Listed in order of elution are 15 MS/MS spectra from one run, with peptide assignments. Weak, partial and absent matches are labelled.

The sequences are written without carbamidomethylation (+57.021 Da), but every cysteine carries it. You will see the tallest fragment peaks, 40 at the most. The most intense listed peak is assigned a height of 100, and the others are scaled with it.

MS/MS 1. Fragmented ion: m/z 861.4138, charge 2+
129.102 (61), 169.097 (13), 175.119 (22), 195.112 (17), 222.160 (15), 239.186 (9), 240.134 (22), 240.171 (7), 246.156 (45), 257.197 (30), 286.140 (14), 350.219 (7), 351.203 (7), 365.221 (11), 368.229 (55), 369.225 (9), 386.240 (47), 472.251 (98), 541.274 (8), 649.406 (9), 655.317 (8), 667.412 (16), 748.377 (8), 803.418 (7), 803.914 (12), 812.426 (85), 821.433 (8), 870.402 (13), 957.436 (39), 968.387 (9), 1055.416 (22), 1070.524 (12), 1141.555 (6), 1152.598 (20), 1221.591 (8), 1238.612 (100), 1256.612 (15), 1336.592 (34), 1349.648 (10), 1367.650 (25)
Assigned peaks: 175.119 y1 +R | 246.156 y2 +A | 472.251 y4 +PE | 968.387 y8 | 1055.416 y9 +S | 1336.592 y12 +PAI | 257.197 b2 +KK | 386.240 b3 +E | 667.412 b6 +PAI | 541.274 y5-H3PO4 | 655.317 y6-H3PO4 | 870.402 y8-H3PO4 | 957.436 y9-H3PO4 | 1070.524 y10-H3PO4 | 1141.555 y11-H3PO4 | 1238.612 y12-H3PO4 | 1367.650 y13-H3PO4 | 748.377 y14-H3PO4^2+ | 239.186 b2-H2O | 240.171 b2-NH3 | 368.229 b3-H2O | 649.406 b6-H2O | 1152.598 b11-H3PO4 | 812.426 precursor-H3PO4^2+ | 169.097 int PA
Top hit: KKEPAISSQNS[Phospho]PEAR
Est. probability: 0.99
Mods: phosphorylation on S11; Theoretical neutral mass: 1720.8145 Da; Precursor mass error: -0.9 ppm; Protein match: Transcription elongation factor A protein 1 (Tcea1, P10711); Protein's organism: Mus musculus; Measured neutral mass: 1720.813 Da; Order not fixed by the main ion series: P4-I6, S8-S11, P12-E13

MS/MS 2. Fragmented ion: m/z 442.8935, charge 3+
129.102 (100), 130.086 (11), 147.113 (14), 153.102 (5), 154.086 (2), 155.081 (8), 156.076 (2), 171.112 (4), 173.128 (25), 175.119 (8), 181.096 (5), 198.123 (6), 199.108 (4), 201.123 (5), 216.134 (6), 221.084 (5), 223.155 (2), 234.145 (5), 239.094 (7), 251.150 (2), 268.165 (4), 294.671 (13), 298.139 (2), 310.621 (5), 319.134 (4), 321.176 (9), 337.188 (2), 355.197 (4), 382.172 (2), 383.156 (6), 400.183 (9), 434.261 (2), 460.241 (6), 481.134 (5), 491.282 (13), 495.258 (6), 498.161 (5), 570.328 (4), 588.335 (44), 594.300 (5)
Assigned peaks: 147.113 y1 +K | 234.145 y2 +S | 321.176 y3 +S | 434.261 y4 +L | 491.282 y5 +G | 588.335 y6 +P | 294.671 y6^2+ | 216.134 b2 +KS | 498.161 b4 +S[Phospho]D | 129.102 y1-H2O | 130.086 y1-NH3 | 570.328 y6-H2O | 198.123 b2-H2O | 199.108 b2-NH3 | 400.183 b4-H3PO4 | 481.134 b4-NH3 | 268.165 int PGL | 355.197 int PGLS
Top hit: KSS[Phospho]DIKPGLSSK
Est. probability: 0.70
Competing matches: KS[Phospho]SDIKPGLSSK (0.30)
Protein match: FMR1-interacting protein NUFIP2 (Nufip2, Q5F2E7); Protein's organism: Mus musculus; Measured neutral mass: 1325.659 Da

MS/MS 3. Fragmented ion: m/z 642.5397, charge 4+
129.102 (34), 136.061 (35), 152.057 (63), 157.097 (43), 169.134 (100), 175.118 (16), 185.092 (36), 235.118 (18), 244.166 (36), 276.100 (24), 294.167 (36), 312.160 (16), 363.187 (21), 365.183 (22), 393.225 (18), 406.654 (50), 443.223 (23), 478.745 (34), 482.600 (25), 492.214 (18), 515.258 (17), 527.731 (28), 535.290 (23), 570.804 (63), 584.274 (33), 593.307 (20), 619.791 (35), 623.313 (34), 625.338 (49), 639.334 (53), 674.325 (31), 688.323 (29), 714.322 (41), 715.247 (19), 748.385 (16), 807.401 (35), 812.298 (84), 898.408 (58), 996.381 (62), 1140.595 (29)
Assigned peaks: 244.166 y2 +PK | 715.247 y6 | 812.298 y7 +P | 406.654 y7^2+ | 996.381 y9 +PS | 294.167 b2 +RH | 492.214 b8^2+ | 527.731 b9^2+ +A | 584.274 b10^2+ +L | 619.791 b11^2+ +A | 688.323 b12^2+ +H | 129.102 y1-H2O | 157.097 y3-H3PO4^2+ | 714.322 y7-H3PO4 | 898.408 y9-H3PO4 | 363.187 b3-H3PO4 | 748.385 b7-H3PO4 | 443.223 b8-H3PO4^2+ | 478.745 b9-H3PO4^2+ | 535.290 b10-H3PO4^2+ | 1140.595 b11-H3PO4 | 570.804 b11-H3PO4^2+ | 639.334 b12-H3PO4^2+ | 185.092 int PS | 235.118 int HP | 393.225 int HALA
Top hit: RHS[Phospho]ASNLHALAHPVPSPGSCS[Phospho]PK
Est. probability: 0.60
Competing matches: RHSAS[Phospho]NLHALAHPVPSPGSCS[Phospho]PK (0.30); RHS[Phospho]ASNLHALAHPVPSPGS[Phospho]CSPK (0.05)
Protein match: mRNA decay activator protein ZFP36L2 (Zfp36l2, P23949); Protein's organism: Mus musculus; Measured neutral mass: 2566.130 Da

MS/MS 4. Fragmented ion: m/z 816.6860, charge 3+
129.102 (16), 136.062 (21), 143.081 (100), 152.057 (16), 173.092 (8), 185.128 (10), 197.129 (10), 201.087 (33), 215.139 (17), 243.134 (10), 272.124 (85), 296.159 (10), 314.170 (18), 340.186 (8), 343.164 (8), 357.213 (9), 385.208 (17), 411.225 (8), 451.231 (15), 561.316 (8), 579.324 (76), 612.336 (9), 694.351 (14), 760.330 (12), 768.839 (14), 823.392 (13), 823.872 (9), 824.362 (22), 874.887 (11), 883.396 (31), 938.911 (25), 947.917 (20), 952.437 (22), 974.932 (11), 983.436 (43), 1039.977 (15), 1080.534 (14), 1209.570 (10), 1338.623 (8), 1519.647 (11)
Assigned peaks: 579.324 y4 | 694.351 y5 +D | 823.392 y6 +E | 952.437 y7 +E | 1080.534 y8 +K | 1209.570 y9 +E | 1338.623 y10 +E | 143.081 b2 +AA | 272.124 b3 +E | 385.208 b4 +L | 129.102 y1-H2O | 561.316 y4-H2O | 768.839 y12-H3PO4^2+ | 883.396 y14-H3PO4^2+ | 947.917 y15-H3PO4^2+ | 983.436 y16-H3PO4^2+ | 1039.977 y17-H3PO4^2+ | 357.213 a4 | 173.092 int AE-CO | 185.128 int LA | 201.087 int AE | 215.139 int EL-CO | 243.134 int EL | 296.159 int AEL-H2O | 314.170 int AEL
Top hit: AAELAETQS[Phospho]EEEKEEDFREK
Est. probability: 0.95
Mods: phosphorylation on S9; Theoretical neutral mass: 2447.0377 Da; Precursor mass error: -0.6 ppm; Protein match: WD repeat and HMG-box DNA-binding protein 1 (Wdhd1, P59328); Protein's organism: Mus musculus; Measured neutral mass: 2447.036 Da; Order not fixed by the main ion series: A5-E10, F17-K20

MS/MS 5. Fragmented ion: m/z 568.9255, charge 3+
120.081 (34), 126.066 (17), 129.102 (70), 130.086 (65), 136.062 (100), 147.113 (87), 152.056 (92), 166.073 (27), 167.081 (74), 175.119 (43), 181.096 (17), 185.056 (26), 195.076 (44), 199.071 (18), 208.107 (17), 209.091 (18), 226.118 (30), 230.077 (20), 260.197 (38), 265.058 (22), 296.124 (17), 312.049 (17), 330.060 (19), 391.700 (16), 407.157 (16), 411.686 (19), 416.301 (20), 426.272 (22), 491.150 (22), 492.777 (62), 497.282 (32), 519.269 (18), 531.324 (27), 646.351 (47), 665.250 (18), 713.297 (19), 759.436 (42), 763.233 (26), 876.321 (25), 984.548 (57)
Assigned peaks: 175.119 y1 +R | 416.301 y3 +IK | 531.324 y4 +D | 646.351 y5 +D | 759.436 y6 +L | 984.548 y8 +PQ | 492.777 y8^2+ | 230.077 b2 +DN | 491.150 int PS[Phospho]PE
Top hit: DNPS[Phospho]PEPQLDDIKR as its M+1 isotope
Est. probability: 0.90
Mods: phosphorylation on S4; Theoretical neutral mass: 1702.7563 Da; Measured neutral mass: 1703.755 Da (M+1 peak); Order not fixed by the main ion series: D1-N2, P3-E6, P7-Q8, I12-K13

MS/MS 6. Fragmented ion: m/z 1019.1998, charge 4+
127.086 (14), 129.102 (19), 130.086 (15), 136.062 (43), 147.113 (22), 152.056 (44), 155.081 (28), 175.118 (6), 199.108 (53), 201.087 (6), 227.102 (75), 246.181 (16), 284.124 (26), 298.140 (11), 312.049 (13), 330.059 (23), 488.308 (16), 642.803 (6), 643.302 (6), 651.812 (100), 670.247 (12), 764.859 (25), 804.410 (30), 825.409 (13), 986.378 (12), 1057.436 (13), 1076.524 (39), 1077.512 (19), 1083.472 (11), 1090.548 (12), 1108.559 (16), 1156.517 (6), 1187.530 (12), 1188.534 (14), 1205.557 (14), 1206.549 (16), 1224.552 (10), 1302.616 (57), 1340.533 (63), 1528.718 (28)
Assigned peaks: 147.113 y1 +K | 246.181 y2 +V | 488.308 y4 +EL | 804.410 y7 +SND | 1076.524 y10 +GSQ | 1205.557 y11 +E | 1302.616 y12 +P | 651.812 y12^2+ | 1528.718 y14 +PE | 764.859 y14^2+ | 155.081 b2 +GP | 284.124 b3 +E | 1340.533 b14 | 129.102 y1-H2O | 130.086 y1-NH3 | 1188.534 y11-NH3 | 642.803 y12-H2O^2+ | 643.302 y12-NH3^2+ | 1224.552 b26-H3PO4^2+ | 127.086 a2 | 199.108 int PE-CO | 201.087 int EA | 227.102 int PE | 298.140 int PEA
Top hit: GPEASTQGSHGDTDPGLTGSKDS[Phospho]PSVPEPEGSQSNDELVK
Est. probability: 0.60
Competing matches: GPEASTQGSHGDTDPGLTGS[Phospho]KDSPSVPEPEGSQSNDELVK (0.15); GPEASTQGSHGDTDPGLTGSKDSPS[Phospho]VPEPEGSQSNDELVK (0.10); GPEASTQGSHGDTDPGLT[Phospho]GSKDSPSVPEPEGSQSNDELVK (0.05)
Protein match: Condensin complex subunit 1 (Ncapd2, A0A0R4J0H7); Protein's organism: Mus musculus; Measured neutral mass: 4072.770 Da

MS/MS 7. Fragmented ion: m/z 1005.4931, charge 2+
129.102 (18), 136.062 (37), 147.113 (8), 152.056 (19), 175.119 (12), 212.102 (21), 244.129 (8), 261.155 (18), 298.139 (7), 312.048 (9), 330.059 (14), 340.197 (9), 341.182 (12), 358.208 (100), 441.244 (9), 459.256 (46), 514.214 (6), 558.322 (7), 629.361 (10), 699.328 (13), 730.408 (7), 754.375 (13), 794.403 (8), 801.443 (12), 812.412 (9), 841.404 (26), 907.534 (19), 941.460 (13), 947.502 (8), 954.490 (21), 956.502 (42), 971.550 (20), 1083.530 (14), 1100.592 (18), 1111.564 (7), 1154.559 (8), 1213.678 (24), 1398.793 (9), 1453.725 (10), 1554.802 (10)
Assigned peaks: 147.113 y1 +K | 261.155 y2 +N | 358.208 y3 +P | 459.256 y4 +T | 558.322 y5 +V | 629.361 y6 +A | 730.408 y7 +T | 801.443 y8 +A | 971.550 y10 +GL | 1100.592 y11 +E | 1213.678 y12 +L | 1398.793 y14 +GK | 129.102 y1-H2O | 244.129 y2-NH3 | 340.197 y3-H2O | 341.182 y3-NH3 | 441.244 y4-H2O | 298.139 b3-H3PO4 | 514.214 b5-H3PO4 | 699.328 b7-H3PO4 | 812.412 b8-H3PO4 | 941.460 b9-H3PO4 | 1111.564 b11-H3PO4 | 1554.802 b16-H3PO4 | 956.502 precursor-H3PO4^2+ | 212.102 int PN
Top hit: VS[Phospho]ESEGKLEGLATAVTPNK
Est. probability: 0.50
Competing matches: VSES[Phospho]EGKLEGLATAVTPNK (0.50)
Protein match: Oxysterol-binding protein-related protein 11 (Osbpl11, Q8CI95); Protein's organism: Mus musculus; Measured neutral mass: 2008.972 Da

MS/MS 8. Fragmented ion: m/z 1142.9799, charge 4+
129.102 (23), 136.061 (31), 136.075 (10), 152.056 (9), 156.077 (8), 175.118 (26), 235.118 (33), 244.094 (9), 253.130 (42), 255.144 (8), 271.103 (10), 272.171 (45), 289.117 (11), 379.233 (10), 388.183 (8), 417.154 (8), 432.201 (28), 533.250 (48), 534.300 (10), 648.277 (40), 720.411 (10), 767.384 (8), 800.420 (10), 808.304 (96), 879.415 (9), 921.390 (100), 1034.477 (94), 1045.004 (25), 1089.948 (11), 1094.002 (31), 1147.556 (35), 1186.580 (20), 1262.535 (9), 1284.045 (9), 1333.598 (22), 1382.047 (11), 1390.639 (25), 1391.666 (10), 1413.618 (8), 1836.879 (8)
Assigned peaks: 175.118 y1 +R | 272.171 y2 +P | 432.201 y3 +C | 533.250 y4 +T | 648.277 y5 +D | 808.304 y6 +C | 921.390 y7 +L | 1034.477 y8 +I | 1147.556 y9 +I | 1390.639 y12 +GGE | 129.102 b2^2+ +KK | 800.420 b7 | 1186.580 b11 | 1382.047 b23^2+ | 255.144 y2-NH3 | 244.094 int QD | 417.154 int CQQ | 136.075 imm. Y
Top hit: KKGEEEVTAVDGYET[Phospho]DHQDYCEVCQQGGEIILCDTCPR
Est. probability: 0.70
Competing matches: KKGEEEVT[Phospho]AVDGYETDHQDYCEVCQQGGEIILCDTCPR (0.10)
Measured neutral mass: 4567.890 Da

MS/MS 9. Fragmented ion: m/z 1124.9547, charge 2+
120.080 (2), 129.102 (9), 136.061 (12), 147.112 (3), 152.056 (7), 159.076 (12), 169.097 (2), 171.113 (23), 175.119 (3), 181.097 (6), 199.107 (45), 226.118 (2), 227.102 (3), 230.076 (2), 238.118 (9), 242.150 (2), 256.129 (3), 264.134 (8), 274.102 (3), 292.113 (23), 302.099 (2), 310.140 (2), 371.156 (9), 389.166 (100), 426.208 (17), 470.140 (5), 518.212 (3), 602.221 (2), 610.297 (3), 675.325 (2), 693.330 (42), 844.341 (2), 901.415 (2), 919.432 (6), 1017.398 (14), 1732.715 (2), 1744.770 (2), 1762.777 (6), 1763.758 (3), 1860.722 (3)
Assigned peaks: 292.113 y3 +TGD | 389.166 y4 +P | 518.212 y5 +E | 426.208 b4 | 610.297 b6 +PS | 1017.398 b9 +T[Phospho]PE | 1860.722 b16 | 274.102 y3-H2O | 371.156 y4-H2O | 693.330 b7-H3PO4 | 919.432 b9-H3PO4 | 1762.777 b16-H3PO4 | 159.076 int SA | 171.113 int PT-CO | 181.097 int PT-H2O | 199.107 int PT | 227.102 int PE | 238.118 int PTG-H2O | 242.150 int QL | 256.129 int PTG | 602.221 int PDCTQ
Top hit: [Gln->pyro-Glu]-QSARPST[Phospho]PEPDCTQLEPTGD
Est. probability: 0.85
Mods: cyclisation to pyroglutamate on the N-terminus and phosphorylation on T7; Theoretical neutral mass: 2247.8991 Da; Precursor mass error: -1.9 ppm; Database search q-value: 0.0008; Protein match: TBC1 domain family member 1 (Tbc1d1, Q60949); Protein's organism: Mus musculus; Measured neutral mass: 2247.895 Da; Order not fixed by the main ion series: Q1-R4, P5-S6, T7-E9, P10-L15, T18-D20

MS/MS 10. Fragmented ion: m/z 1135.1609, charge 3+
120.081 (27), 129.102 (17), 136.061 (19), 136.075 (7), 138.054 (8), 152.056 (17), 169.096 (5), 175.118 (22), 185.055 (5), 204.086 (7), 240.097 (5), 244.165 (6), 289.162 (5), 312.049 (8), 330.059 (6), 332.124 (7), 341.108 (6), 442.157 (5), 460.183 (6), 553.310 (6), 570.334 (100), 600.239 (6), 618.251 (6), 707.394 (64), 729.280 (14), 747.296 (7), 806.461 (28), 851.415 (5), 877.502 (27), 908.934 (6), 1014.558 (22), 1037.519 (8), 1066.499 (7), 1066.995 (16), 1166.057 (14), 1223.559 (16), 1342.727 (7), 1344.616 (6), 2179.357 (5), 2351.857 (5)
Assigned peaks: 175.118 y1 +R | 289.162 y2 +N | 570.334 y5 +PAL | 707.394 y6 +H | 806.461 y7 +V | 877.502 y8 +A | 1014.558 y9 +H | 1342.727 y12 +SLQ | 851.415 y15^2+ +EDD | 908.934 y16^2+ +D | 1066.499 y19^2+ +SLD | 1166.057 y21^2+ +AQ | 1223.559 y22^2+ +D | 1344.616 y24^2+ +EL | 553.310 y5-NH3 | 618.251 b6-H3PO4 | 747.296 b7-H3PO4 | 169.096 int PA | 120.081 imm. F | 1066.995 y19^2+ iso1
Top hit: GTFS[Phospho]DQELDAQSLDDEDDSLQHAVHPALNR
Est. probability: 0.70
Competing matches: GT[Phospho]FSDQELDAQSLDDEDDSLQHAVHPALNR (0.25)
Protein match: SLAIN motif-containing protein 2 (Slain2, Q8CI08); Protein's organism: Mus musculus; Measured neutral mass: 3402.461 Da

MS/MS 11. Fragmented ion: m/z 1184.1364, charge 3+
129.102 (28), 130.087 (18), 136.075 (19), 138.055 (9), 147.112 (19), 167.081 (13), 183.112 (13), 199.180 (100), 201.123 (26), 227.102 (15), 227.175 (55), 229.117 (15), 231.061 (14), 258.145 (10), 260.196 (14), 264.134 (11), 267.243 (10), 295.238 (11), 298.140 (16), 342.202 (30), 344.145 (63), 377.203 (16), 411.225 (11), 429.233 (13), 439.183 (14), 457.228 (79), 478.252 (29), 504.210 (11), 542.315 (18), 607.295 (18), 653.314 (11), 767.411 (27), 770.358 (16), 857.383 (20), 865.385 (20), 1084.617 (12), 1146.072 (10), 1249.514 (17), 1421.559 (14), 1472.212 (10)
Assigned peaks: 147.112 y1 +K | 377.203 y3 +TE | 478.252 y4 +T | 607.295 y5 +E | 770.358 y6 +Y | 857.383 y7 +S | 227.175 b2 +LL | 342.202 b3 +D | 457.228 b4 +D | 129.102 y1-H2O | 130.087 y1-NH3 | 258.145 y2-H2O | 1249.514 y10-H3PO4 | 1421.559 y12-H3PO4 | 199.180 a2 | 429.233 a4 | 183.112 int IS-H2O | 201.123 int IS | 229.117 int LD | 231.061 int DD | 344.145 int LDD | 136.075 imm. Y
Top hit: LLDDISNGYDDTEDGGHTLGDCS[Phospho]YSYETTEK
Est. probability: 0.85
Mods: phosphorylation on S23; Theoretical neutral mass: 3549.3927 Da; Precursor mass error: -1.5 ppm; Protein match: Microtubule-associated protein 1B (Map1b, P14873); Protein's organism: Mus musculus; Measured neutral mass: 3549.387 Da; Order not fixed by the main ion series: I5-Y24, T29-E30

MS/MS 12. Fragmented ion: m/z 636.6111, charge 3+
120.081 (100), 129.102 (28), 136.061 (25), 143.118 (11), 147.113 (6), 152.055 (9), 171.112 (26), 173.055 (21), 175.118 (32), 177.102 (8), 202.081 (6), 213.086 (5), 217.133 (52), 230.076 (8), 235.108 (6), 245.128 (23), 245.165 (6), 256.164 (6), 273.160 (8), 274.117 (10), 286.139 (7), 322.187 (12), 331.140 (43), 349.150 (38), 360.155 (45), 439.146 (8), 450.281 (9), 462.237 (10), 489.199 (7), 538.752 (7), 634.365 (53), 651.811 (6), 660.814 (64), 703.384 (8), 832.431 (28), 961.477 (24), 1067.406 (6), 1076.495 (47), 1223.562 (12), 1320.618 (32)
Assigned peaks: 175.118 y1 +R | 322.187 y2 +F | 450.281 y3 +K | 634.365 y5 +PS | 171.112 b2 +IG | 286.139 b3 +D | 217.133 y3-NH3^2+ | 703.384 y6-H3PO4 | 832.431 y7-H3PO4 | 961.477 y8-H3PO4 | 1076.495 y9-H3PO4 | 538.752 y9-H3PO4^2+ | 1223.562 y10-H3PO4 | 1320.618 y11-H3PO4 | 660.814 y11-H3PO4^2+ | 143.118 a2 | 173.055 int GD | 230.076 int GDG | 245.128 int FP | 360.155 int PFD | 489.199 int PFDE | 120.081 imm. F
Top hit: IGDGFPFDEES[Phospho]PSKFR
Est. probability: 0.99
Mods: phosphorylation on S11; Theoretical neutral mass: 1906.8139 Da; Precursor mass error: -1.3 ppm; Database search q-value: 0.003; Protein match: DNA helicase B (Helb, Q6NVF4); Protein's organism: Mus musculus; Measured neutral mass: 1906.811 Da; Order not fixed by the main ion series: I1-G2, G4-S11, P12-S13

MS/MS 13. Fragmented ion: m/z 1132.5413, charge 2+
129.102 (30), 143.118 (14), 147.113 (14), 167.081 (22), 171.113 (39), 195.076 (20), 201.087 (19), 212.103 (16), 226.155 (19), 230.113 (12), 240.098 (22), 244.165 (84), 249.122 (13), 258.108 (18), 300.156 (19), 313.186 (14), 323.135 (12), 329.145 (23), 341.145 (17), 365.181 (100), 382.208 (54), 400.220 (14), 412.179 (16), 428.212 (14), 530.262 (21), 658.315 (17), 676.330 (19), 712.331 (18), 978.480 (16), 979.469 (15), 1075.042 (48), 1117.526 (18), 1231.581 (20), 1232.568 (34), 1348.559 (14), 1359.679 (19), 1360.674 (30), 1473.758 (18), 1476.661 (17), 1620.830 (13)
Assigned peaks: 147.113 y1 +K | 244.165 y2 +P | 712.331 y6 | 1117.526 y9 +YLE | 171.113 b2 +VA | 300.156 b3 +E | 428.212 b4 +Q | 676.330 b6 +TF | 129.102 y1-H2O | 226.155 y2-H2O | 313.186 y3-H3PO4 | 400.220 y4-H3PO4 | 658.315 b6-H2O | 143.118 a2 | 329.145 int AEQ
Top hit: VAEQTFIKDDYLETLSS[Phospho]PK
Est. probability: 0.95
Mods: phosphorylation on S17; Theoretical neutral mass: 2263.0661 Da; Precursor mass error: +0.9 ppm; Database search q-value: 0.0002; Protein match: SH3-containing GRB2-like protein 3-interacting protein 1 (Sgip1, Q8VD37); Protein's organism: Mus musculus; Measured neutral mass: 2263.068 Da; Order not fixed by the main ion series: V1-A2, T5-F6, I7-D10, Y11-E13, T14-S17

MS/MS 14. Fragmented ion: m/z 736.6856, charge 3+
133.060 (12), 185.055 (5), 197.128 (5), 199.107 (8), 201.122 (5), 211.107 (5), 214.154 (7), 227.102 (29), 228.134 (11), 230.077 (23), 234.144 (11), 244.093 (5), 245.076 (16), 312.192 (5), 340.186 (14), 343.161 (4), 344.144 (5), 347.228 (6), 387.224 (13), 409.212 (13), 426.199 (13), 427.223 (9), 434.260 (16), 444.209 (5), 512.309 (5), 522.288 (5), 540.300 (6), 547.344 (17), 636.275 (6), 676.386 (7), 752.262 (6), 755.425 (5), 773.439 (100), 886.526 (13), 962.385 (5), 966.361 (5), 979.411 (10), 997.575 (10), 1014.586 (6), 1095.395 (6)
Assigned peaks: 234.144 y2 +SK | 347.228 y3 +L | 434.260 y4 +S | 547.344 y5 +I | 676.386 y6 +E | 773.439 y7 +P | 387.224 y7^2+ | 886.526 y8 +I | 1014.586 y9 +Q | 752.262 b7 | 966.361 b9 +VD | 1095.395 b10 +E | 755.425 y7-H2O | 426.199 b5-H3PO4 | 199.107 int PE-CO | 201.122 int IS | 227.102 int PE | 228.134 int VQ | 245.076 int DE | 340.186 int IPE | 344.144 int VDE | 540.300 int PEISL
Top hit: ATS[Phospho]PSNNVDEVQIPEISLSK
Est. probability: 0.70
Competing matches: ATSPS[Phospho]NNVDEVQIPEISLSK (0.20); AT[Phospho]SPSNNVDEVQIPEISLSK (0.10)
Protein match: Lysine-rich nucleolar protein 1 (Knop1, Q9Z2Q2); Protein's organism: Mus musculus; Measured neutral mass: 2207.035 Da

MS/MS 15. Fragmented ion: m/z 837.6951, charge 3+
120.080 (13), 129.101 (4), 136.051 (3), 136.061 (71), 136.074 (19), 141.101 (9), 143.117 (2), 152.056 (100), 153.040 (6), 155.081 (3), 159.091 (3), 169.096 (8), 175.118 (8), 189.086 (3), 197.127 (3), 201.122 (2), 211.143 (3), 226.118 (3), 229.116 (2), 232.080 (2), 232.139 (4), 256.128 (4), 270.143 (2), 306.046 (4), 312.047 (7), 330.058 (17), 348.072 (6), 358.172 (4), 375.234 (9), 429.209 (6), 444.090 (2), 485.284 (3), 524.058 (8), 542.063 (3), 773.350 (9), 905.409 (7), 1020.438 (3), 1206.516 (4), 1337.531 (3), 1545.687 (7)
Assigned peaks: 175.118 y1 +R | 375.234 y3 +LS | 905.409 y7 | 1020.438 y8 +D | 1206.516 y9 +W | 1545.687 y12 +PLE | 773.350 y12^2+ | 189.086 a2 | 136.074 imm. Y | 159.091 imm. W
Top hit: DTPAS[Phospho]VDSIPLEWDHDYDLSR
Est. probability: 0.35
Competing matches: DT[Phospho]PASVDSIPLEWDHDYDLSR (0.30); DTPASVDS[Phospho]IPLEWDHDYDLSR (0.25)
Protein match: Nesprin-1 (Syne1, Q6ZWR6); Protein's organism: Mus musculus; Measured neutral mass: 2510.063 Da

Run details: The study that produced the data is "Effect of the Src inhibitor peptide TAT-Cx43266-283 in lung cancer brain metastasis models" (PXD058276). The biological source of the sample is Mus musculus. Sample details: extract: phosphopeptides (titanium dioxide enrichment). The sample was digested using trypsin. The mass spectrometer was Q Exactive.